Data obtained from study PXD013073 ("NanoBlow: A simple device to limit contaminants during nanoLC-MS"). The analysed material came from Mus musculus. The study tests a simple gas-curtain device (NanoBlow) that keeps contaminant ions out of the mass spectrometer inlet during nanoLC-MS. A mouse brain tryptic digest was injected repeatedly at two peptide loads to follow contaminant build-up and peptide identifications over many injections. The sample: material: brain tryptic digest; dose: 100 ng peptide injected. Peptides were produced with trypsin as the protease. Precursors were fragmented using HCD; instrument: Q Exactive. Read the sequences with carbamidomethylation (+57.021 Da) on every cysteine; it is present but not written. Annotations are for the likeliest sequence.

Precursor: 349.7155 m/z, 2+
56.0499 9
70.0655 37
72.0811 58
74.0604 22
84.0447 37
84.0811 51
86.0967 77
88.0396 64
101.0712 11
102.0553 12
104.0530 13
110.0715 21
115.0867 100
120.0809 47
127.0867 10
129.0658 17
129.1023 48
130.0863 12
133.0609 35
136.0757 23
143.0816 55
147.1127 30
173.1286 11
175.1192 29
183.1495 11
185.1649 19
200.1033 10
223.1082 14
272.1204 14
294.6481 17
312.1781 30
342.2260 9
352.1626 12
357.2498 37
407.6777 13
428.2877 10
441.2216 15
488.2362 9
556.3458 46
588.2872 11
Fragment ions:
* 70.0655 = P immonium
* 84.0811 = K-NH3 immonium
* 86.0967 = L/I immonium
* 115.0867 = a(2)
* 129.1023 = y(1)-H2O
* 130.0863 = y(1)-NH3
* 143.0816 = b(2)
* 147.1127 = y(1)
* 200.1033 = b(3)
* 357.2498 = y(3)
* 428.2877 = y(4)
* 556.3458 = y(6)
Best match: AAGAAPLK
Posterior probability: 99%
PTMs: none; Chemical formula: C31H55N9O9; Precursor error: +6.0 ppm; Intensity explained: 47%; Cleavages seen: 5 of 7; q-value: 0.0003; Precursor neutral mass: 697.416 Da; Order taken from the database: P6-L7